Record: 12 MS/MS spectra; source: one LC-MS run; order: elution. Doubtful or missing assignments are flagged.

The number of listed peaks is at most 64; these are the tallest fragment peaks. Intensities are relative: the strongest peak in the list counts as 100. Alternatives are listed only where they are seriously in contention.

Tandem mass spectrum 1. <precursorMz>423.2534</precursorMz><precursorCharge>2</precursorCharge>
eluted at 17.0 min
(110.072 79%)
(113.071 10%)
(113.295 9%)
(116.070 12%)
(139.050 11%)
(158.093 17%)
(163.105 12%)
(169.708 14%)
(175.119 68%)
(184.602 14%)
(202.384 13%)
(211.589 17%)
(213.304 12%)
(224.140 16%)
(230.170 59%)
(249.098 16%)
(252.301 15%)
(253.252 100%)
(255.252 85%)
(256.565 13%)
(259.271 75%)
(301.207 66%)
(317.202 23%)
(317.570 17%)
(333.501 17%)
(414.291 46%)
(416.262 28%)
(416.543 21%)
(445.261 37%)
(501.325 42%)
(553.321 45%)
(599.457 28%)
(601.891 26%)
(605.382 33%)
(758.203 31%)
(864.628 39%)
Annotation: none made
Match: unknown

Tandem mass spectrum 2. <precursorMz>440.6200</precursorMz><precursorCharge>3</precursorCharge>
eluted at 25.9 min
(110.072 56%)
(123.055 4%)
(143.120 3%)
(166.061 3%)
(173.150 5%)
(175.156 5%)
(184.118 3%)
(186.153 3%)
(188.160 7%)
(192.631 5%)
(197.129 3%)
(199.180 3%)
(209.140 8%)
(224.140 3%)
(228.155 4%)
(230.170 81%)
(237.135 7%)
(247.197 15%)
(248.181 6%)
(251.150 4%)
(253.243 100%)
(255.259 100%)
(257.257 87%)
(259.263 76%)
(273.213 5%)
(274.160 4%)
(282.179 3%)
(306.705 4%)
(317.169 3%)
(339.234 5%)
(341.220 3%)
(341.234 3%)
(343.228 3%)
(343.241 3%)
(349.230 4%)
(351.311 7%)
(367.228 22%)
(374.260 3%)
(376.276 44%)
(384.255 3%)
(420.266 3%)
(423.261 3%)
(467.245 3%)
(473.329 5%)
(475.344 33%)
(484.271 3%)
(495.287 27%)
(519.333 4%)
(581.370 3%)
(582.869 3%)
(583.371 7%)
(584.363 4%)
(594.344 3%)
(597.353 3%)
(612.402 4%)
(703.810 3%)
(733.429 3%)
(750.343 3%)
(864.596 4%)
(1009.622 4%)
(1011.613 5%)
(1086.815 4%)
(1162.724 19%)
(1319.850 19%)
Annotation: none made
Match: no confident match

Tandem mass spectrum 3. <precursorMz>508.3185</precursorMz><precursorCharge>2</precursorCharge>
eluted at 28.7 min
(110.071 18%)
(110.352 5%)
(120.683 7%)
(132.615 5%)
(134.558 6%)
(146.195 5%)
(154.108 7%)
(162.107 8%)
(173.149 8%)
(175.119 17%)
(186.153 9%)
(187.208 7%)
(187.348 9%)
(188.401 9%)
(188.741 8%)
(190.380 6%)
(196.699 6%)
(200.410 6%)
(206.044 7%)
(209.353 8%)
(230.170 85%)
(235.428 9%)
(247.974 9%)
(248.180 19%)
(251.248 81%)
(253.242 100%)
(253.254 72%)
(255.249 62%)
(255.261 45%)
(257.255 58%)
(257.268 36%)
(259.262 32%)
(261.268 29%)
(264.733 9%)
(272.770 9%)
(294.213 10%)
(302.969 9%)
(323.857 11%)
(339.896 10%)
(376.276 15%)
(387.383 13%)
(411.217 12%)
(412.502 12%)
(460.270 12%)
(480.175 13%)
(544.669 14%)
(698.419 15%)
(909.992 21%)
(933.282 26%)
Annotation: none made
Match: no peptide assigned

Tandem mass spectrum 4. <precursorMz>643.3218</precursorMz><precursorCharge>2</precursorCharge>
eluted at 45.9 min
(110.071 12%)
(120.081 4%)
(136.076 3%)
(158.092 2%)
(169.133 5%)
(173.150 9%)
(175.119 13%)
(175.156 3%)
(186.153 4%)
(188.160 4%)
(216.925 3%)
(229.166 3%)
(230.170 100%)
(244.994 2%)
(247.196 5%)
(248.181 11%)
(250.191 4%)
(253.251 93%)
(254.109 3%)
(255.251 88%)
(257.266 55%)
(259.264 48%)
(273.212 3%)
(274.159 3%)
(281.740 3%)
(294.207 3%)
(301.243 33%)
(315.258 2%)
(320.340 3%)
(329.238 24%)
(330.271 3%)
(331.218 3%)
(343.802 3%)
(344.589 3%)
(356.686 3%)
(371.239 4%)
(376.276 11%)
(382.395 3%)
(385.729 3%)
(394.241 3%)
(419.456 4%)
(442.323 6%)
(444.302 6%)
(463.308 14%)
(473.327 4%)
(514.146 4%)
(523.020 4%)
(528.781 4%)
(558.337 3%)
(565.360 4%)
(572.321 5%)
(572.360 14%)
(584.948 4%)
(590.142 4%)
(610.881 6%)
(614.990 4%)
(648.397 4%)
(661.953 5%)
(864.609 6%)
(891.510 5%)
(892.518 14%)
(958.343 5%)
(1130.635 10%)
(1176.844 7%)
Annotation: none made
Match: not identified

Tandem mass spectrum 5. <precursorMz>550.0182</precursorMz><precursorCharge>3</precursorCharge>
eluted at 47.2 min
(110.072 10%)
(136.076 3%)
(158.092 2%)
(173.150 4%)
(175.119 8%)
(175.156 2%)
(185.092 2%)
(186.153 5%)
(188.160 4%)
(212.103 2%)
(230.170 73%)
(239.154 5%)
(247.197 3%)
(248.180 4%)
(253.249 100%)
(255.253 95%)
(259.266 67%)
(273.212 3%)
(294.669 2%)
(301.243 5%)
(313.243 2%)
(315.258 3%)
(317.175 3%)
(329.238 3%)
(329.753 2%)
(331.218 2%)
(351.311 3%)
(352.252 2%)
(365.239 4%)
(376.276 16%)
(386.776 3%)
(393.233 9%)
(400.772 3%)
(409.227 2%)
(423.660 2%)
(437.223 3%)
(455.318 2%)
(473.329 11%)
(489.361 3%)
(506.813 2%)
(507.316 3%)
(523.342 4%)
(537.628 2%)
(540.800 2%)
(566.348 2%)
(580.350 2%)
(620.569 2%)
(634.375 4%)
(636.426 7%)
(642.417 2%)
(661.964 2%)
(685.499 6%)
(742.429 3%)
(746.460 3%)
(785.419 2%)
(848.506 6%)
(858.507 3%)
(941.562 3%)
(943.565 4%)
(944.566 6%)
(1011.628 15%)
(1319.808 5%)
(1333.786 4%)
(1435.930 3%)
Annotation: 376.276 [y1 +K[+229.1629]]; 489.361 [y2 +L]; 636.426 [y3 +F]; 848.506 [y5 +PD]; 1319.808 [y7 +K[+229.1629]N]; 329.238 [b1 +[+229.1629]-V]; 400.772 [b3++ +K[+229.1629]N]; 506.813 [b5++ +PD]; 580.350 [b6++ +F]; 301.243 [a1]; 230.170 [cleaved tag]
Match: [+229.1629]-VK[+229.1629]NPDFLK[+229.1629], 75%

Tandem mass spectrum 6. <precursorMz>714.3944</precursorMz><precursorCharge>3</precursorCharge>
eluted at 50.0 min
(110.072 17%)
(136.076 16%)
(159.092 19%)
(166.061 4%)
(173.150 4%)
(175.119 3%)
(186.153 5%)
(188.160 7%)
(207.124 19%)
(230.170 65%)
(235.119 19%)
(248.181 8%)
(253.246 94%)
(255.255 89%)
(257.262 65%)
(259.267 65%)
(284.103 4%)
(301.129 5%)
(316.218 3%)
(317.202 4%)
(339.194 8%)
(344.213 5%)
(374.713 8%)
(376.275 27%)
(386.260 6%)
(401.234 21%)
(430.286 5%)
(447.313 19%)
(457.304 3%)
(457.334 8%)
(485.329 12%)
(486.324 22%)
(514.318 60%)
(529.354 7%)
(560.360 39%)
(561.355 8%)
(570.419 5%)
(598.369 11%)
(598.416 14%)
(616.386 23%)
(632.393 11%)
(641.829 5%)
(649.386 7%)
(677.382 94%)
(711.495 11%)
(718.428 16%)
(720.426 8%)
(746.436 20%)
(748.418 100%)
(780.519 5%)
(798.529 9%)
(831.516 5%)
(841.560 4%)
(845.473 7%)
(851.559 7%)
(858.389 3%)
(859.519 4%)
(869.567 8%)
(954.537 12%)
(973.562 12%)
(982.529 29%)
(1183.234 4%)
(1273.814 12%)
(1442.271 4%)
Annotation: none made
Match: unknown

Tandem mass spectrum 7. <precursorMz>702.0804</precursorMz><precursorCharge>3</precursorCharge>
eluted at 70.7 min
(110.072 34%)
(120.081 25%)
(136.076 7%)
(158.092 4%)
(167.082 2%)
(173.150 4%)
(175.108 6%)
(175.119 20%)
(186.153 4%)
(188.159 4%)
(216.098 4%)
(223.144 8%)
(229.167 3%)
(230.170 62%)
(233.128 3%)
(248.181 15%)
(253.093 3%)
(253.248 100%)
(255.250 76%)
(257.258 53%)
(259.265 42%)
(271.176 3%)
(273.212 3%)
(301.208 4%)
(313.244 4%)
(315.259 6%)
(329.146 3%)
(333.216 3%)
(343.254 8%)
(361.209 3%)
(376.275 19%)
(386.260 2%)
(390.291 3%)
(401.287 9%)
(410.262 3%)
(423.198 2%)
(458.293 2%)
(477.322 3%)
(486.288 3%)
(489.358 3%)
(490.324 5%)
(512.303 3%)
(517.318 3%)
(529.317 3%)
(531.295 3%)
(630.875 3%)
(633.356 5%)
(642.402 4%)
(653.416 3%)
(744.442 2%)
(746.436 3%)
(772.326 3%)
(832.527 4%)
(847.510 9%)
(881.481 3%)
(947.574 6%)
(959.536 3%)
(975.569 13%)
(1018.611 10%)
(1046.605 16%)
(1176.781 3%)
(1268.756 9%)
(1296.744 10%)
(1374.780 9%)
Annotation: 175.119 [y1 +R]; 401.287 [y3 +LL]; 361.209 [b1 +[+229.1629]-M]; 847.510 [b3 +K[+229.1629]E]; 975.569 [b4 +Q]; 1046.605 [b5 +A]; 630.875 [b7++ +IT]; 1374.780 [b8 +N]; 744.442 [b9++ +L]; 158.092 [y1-NH3]; 271.176 [y2-NH3]; 333.216 [a1]; 947.574 [a4]; 1018.611 [a5]; 230.170 [cleaved tag]
Match: [+229.1629]-MK[+229.1629]EQAITNLTDLLR, 90%
Intensity explained: 25% | Bond coverage: 9 of 13

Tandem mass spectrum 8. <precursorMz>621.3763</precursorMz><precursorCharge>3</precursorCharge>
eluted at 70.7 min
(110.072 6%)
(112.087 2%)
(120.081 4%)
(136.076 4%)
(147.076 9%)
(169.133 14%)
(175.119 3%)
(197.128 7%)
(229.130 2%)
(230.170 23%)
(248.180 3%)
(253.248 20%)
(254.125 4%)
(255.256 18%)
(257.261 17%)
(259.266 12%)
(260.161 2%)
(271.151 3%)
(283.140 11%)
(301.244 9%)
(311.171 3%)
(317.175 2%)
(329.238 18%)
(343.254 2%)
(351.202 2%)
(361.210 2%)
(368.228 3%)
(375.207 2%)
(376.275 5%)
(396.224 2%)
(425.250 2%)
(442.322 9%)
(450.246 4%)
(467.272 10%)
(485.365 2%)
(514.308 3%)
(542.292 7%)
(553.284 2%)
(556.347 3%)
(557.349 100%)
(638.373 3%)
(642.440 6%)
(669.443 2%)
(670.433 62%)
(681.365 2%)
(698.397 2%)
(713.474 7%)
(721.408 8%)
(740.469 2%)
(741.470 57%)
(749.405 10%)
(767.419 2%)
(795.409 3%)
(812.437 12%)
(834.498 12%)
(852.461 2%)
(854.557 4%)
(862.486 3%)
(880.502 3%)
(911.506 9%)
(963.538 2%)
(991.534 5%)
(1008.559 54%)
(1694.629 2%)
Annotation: none made
Match: unassigned

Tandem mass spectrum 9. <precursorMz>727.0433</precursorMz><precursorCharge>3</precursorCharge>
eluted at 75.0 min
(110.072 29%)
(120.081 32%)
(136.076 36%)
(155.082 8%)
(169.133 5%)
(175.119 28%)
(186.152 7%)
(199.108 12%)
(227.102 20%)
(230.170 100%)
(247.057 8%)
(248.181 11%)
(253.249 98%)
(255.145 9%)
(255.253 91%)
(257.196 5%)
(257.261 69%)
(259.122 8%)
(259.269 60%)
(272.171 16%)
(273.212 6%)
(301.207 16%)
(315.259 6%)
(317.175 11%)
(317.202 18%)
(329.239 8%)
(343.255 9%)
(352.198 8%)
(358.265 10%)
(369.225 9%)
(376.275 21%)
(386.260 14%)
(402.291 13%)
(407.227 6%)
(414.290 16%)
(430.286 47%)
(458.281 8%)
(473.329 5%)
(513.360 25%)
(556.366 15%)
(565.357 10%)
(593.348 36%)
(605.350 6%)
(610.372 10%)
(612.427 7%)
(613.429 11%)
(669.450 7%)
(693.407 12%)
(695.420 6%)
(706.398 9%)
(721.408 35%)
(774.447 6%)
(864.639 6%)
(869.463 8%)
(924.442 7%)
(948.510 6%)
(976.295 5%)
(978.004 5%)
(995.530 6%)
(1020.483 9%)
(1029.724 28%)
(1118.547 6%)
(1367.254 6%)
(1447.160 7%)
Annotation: 175.119 [y1 +R]; 272.171 [y2 +P]; 369.225 [y3 +P]; 695.420 [y7]; 343.255 [b1 +[+229.1629]-L]; 458.281 [b2 +D]; 605.350 [b3 +F]; 706.398 [b4 +T]; 869.463 [b5 +Y]; 255.145 [y2-NH3]; 352.198 [y3-NH3]; 315.259 [a1]; 430.286 [a2]; 120.081 [immonium F]; 136.076 [immonium Y]; 230.170 [cleaved tag]
Match: [+229.1629]-LDFTYNSNNWGVGLPPR, 99%
Intensity explained: 29% | Bond coverage: 9 of 16

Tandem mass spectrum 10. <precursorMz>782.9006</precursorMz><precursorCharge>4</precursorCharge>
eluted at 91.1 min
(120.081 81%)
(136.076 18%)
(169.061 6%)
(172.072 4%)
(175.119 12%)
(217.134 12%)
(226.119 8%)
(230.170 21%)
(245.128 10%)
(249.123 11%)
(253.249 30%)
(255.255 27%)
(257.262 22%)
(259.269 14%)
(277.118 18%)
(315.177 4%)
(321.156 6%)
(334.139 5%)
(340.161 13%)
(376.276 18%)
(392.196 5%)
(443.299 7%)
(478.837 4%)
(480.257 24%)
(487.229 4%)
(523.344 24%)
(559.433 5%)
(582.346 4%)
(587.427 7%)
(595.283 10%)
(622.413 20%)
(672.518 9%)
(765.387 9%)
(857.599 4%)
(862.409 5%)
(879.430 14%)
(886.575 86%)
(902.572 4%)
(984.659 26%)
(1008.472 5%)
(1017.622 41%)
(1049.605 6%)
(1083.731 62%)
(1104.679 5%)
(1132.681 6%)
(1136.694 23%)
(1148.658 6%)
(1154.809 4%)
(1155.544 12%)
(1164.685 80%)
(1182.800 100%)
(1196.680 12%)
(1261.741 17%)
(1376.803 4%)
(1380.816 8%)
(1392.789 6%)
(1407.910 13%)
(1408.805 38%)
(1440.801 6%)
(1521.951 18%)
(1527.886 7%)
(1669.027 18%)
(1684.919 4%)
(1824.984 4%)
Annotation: none made
Match: unknown

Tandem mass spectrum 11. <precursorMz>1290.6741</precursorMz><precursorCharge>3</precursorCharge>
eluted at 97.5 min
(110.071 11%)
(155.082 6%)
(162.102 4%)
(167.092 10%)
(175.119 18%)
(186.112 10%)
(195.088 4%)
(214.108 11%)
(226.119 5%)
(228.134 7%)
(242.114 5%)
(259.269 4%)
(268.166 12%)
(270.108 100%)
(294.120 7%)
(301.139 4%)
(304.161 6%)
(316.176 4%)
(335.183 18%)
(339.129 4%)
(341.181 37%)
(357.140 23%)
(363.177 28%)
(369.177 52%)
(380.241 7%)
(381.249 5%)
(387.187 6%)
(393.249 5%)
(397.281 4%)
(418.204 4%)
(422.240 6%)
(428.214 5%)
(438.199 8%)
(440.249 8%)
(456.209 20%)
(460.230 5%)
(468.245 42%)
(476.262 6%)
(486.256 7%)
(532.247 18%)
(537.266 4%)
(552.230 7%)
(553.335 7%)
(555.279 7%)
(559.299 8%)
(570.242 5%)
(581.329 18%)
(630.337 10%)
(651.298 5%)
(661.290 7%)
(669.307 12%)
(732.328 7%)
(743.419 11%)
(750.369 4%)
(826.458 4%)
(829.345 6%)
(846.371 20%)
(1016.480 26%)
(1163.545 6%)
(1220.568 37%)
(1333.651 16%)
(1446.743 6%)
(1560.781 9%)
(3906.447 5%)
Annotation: none made
Match: unidentified

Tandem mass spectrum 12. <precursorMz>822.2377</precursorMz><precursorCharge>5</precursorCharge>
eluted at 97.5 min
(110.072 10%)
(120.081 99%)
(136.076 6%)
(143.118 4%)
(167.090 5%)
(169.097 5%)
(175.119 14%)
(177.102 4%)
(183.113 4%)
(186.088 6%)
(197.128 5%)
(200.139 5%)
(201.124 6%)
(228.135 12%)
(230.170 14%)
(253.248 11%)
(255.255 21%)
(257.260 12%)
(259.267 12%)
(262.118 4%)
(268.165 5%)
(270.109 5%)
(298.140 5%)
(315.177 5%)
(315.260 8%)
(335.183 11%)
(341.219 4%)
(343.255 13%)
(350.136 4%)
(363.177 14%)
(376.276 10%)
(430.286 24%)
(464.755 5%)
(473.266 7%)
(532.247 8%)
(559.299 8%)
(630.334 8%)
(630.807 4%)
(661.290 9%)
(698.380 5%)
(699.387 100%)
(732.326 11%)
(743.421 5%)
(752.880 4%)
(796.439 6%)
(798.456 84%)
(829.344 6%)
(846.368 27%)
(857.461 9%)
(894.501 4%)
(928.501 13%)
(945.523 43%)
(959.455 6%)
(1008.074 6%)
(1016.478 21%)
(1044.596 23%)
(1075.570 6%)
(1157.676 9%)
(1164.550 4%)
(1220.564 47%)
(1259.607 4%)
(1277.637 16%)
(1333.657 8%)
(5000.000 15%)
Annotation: none made
Match: unidentified

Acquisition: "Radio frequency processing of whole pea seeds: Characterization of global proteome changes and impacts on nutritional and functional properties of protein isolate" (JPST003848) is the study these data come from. The sample was taken from Lathyrus oleraceus subsp. oleraceus. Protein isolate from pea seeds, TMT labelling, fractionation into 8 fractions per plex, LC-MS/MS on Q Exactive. Sample details: material: seed protein isolate. For digestion, trypsin was used. Instrument for these spectra: Q Exactive.